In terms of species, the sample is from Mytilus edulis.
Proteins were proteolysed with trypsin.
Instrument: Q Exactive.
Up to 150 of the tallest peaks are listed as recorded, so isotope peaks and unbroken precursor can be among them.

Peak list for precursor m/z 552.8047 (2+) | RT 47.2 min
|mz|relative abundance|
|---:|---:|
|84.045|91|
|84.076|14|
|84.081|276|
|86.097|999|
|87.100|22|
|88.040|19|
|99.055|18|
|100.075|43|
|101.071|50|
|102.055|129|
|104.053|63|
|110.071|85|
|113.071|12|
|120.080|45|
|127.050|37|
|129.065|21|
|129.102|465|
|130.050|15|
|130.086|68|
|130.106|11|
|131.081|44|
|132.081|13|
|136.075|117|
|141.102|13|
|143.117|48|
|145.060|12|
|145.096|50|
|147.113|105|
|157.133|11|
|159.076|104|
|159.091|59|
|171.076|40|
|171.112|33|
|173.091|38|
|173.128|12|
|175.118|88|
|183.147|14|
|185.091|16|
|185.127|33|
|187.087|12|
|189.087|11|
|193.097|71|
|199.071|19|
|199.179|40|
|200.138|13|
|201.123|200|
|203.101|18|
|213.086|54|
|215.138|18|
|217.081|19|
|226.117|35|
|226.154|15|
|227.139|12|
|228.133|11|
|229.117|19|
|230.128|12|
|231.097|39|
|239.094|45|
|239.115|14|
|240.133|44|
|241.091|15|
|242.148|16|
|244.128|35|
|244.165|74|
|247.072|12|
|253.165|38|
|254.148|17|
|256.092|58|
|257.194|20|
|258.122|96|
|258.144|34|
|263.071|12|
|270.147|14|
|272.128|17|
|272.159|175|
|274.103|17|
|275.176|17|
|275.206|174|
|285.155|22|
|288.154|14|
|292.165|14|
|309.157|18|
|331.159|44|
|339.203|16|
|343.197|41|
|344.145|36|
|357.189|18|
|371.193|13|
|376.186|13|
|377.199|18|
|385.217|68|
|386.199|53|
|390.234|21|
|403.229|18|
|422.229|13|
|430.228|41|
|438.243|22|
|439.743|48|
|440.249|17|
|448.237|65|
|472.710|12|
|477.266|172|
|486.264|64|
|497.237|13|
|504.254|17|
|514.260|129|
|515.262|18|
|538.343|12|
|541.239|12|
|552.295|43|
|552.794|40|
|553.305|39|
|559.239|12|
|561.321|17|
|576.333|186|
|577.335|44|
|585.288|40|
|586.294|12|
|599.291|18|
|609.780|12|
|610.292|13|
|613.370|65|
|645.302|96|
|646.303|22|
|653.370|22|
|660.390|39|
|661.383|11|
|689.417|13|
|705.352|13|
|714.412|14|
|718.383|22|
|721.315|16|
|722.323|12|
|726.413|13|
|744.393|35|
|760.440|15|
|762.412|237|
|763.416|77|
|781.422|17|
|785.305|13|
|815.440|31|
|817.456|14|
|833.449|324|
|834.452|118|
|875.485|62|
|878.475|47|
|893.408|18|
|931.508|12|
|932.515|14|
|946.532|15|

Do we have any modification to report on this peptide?
Negative.

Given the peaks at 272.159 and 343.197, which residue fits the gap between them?
Spacing 71.038 -> alanine (A), residue mass 71.037.

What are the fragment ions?
84.081,immonium K-NH3
86.097,immonium L/I
87.100,immonium L/I M+1
88.040,immonium D
129.102,y_1-H2O
130.086,y_1-NH3
130.106,y_1-H2O M+1
131.081,a_2
143.117,int. GI-CO
147.113,y_1
157.133,int. IA-CO
159.076,b_2
159.091,immonium W
171.112,int. GI
185.127,int. IA
230.128,int. AW-CO
242.148,int. GIA
244.128,int. DK
244.165,a_3
254.148,b_3-H2O
257.194,y_2-H2O
258.122,int. AW
272.159,b_3
275.206,y_2
331.159,int. SDK
343.197,b_4
357.189,int. AWV
390.234,y_3
430.228,int. VSDK
477.266,y_4
576.333,y_5
577.335,y_5 M+1
762.412,y_6
763.416,y_6 M+1
815.440,y_7-H2O
833.449,y_7
834.452,y_7 M+1
946.532,y_8

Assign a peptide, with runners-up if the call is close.
TGIAWVSDKK
Confidence: 99%

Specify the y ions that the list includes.
y1, y2, y3, y4, y5, y6, y7 and y8.

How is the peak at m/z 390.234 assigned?
Peak m/z 390.234 -> y_3: the last 3 residues (DKK), charge 1+.

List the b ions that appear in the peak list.
b2, b3 and b4.

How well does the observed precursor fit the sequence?
Taking 552.8060 as the calculated m/z, the error equals -2.4 ppm.